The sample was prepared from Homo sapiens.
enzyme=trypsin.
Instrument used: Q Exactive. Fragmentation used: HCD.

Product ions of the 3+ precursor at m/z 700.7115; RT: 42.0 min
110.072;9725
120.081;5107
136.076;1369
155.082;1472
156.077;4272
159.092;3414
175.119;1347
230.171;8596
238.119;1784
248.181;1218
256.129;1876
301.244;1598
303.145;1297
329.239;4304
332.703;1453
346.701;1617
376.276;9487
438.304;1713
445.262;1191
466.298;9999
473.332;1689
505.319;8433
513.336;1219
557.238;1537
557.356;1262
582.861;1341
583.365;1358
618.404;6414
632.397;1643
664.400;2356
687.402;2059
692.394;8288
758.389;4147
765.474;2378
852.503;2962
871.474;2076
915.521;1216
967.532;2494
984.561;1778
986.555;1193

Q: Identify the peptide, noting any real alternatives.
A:
* [TMT6plex]-VHPEPGTWDSFLEK[TMT6plex] (near certain)

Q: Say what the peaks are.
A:
- 110.072: Imm-H
- 120.081: Imm-F
- 155.082: internal-PG
- 159.092: Imm-W
- 230.171: cleaved tag
- 238.119: internal-PGT-H2O
- 256.129: internal-PGT
- 301.244: a1
- 329.239: b1
- 346.701: b4++
- 376.276: y1
- 438.304: a2
- 466.298: b2
- 505.319: y2
- 557.238: internal-PGTWD
- 618.404: y3
- 664.400: a4
- 692.394: b4
- 765.474: y4
- 852.503: y5
- 967.532: y6

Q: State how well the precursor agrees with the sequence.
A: +1.6 ppm, based on a calculated m/z of 700.7104.

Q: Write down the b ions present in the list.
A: b1, b2 and b4.

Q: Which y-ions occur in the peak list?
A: y1, y2, y3, y4, y5 and y6.

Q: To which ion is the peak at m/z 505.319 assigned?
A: Ion y2 is the peak at m/z 505.319: the last 2 residues (EK), charge 1+.